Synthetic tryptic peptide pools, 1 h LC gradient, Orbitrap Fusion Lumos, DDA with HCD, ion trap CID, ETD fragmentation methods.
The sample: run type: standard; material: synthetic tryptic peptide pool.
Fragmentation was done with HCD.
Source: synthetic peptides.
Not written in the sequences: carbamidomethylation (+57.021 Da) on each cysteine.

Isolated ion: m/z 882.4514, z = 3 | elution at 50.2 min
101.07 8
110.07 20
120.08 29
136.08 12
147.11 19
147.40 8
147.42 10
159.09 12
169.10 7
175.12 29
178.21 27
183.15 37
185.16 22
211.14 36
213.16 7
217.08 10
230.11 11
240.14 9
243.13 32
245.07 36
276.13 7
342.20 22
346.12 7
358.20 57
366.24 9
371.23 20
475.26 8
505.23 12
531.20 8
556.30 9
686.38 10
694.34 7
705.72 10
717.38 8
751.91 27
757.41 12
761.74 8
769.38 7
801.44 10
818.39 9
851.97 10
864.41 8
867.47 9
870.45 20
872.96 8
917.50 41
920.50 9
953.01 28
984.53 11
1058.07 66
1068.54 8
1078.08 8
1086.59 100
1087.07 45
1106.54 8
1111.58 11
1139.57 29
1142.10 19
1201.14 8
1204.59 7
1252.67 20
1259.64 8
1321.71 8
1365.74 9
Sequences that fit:
#1 DETQGPLAMTVHLLANSGHGSLLQR (99%)
Formula: C112H185N35O37S
Error: -2.6 ppm
Bond coverage: 15 of 24
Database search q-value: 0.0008
Measured neutral mass: 2644.332 Da
Order taken from the database: D1-E2, P6-L7, N16-S17, G18-Q24
Ion assignments: 101.07: immonium Q | 110.07: immonium H | 175.12: y1 | 183.15: PL-CO internal | 211.14: PL internal | 217.08: a2 | 230.11: TQ internal | 245.07: b2 | 346.12: b3 | 371.23: GSLL internal | 531.20: b5 | 751.91: y14 2+ | 801.44: y15 2+ | 851.97: y16 2+ | 867.47: y8 | 917.50: y17 2+ | 953.01: y18 2+ | 1058.07: y20 2+ | 1068.54: y10 | 1078.08: y21-NH3 2+ | 1086.59: y21 2+ | 1106.54: b22-H2O 2+ | 1139.57: y11 | 1142.10: y22-NH3 2+ | 1201.14: y23 2+ | 1252.67: y12 | 1365.74: y13